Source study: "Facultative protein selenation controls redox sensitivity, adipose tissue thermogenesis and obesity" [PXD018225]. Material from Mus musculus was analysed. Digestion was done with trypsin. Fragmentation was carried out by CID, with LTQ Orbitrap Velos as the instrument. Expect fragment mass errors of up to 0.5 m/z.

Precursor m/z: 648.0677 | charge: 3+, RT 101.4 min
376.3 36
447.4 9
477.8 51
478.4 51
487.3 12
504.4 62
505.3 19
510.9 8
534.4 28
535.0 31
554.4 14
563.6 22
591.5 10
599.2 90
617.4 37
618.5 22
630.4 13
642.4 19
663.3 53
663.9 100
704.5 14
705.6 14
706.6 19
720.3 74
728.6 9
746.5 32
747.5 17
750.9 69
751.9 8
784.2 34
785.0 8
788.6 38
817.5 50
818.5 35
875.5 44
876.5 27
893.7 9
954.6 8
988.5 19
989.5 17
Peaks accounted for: 376.3 (y_1), 504.4 (y_2), 617.4 (y_3), 746.5 (y_4), 875.5 (y_5), 988.5 (y_6), 563.6 (y_7^2+), 591.5 (b_3), 704.5 (b_4), 817.5 (b_5), 954.6 (b_6), 477.8 (b_6^2+), 534.4 (b_7^2+), 599.2 (b_8^2+), 663.3 (b_9^2+), 720.3 (b_10^2+), 784.2 (b_11^2+), 487.3 (y_2-NH3), 554.4 (y_7-H2O^2+), 642.4 (precursor-H2O^3+), 505.3 (y_2 iso1), 747.5 (y_4 iso1), 876.5 (y_5 iso1)
Best match: (+229.16)-LFTILHLEEIQK(+229.16), 0.99
Modified residues: a TMT 6/10/11-plex tag on the N-terminus and a TMT 6/10/11-plex tag on K12
Chemical formula: C86[13C]8H154N18[15N]2O23
Precursor error: +5.6 ppm
Explained intensity: 63%
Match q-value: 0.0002
Protein match: Calcium uniporter regulatory subunit MCUb, mitochondrial (Mcub, Q810S1)
Position in protein: 180-191
Stretches of unproven order: L1-T3